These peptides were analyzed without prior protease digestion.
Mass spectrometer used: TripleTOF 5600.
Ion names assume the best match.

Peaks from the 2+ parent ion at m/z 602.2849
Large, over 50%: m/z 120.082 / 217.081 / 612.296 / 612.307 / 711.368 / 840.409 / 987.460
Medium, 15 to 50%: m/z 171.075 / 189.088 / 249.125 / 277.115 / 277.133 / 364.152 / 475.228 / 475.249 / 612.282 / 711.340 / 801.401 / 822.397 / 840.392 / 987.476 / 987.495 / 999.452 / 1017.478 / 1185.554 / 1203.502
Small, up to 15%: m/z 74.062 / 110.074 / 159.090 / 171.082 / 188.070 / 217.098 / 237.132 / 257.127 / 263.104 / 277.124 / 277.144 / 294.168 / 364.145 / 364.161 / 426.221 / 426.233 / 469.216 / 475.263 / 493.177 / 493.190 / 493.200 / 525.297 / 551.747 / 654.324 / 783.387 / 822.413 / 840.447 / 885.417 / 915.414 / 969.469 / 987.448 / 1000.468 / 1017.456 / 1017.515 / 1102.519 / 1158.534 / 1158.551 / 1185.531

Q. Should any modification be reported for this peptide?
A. None to report.

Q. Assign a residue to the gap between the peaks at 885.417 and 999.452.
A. Gap of 114.035 observed, consistent with residue mass 114.043 for asparagine (N).

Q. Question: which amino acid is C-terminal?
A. Tryptophan, W.

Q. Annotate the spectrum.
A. y3 (475.249) | y4 (612.296) | y5 (711.368) | y6 (840.409) | y7 (987.476) | y8 (1102.519) | y8^2 (551.747) | b2 (217.081) | b3 (364.152) | b4 (493.190) | b7 (885.417) | b8 (999.452) | y6-H2O (822.397) | y7-H2O (969.469) | a2 (189.088) | int. VH (237.132) | int. DF (263.104) | int. FE (277.115) | int. HR (294.168) | immonium H (110.074) | immonium F (120.082) | immonium W (159.090)

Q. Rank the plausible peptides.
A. TDFEVHRNW
Certainty: 0.99
Could also be: nothing close

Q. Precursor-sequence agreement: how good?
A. Using the theoretical m/z of 602.2807, one obtains an error of +7.0 ppm.

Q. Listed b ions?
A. b2, b3, b4, b7 and b8.

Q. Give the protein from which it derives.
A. Dolichyl pyrophosphate Glc1Man9GlcNAc2 alpha-1,3-glucosyltransferase (ALG8, Q9BVK2), residues 35 to 43.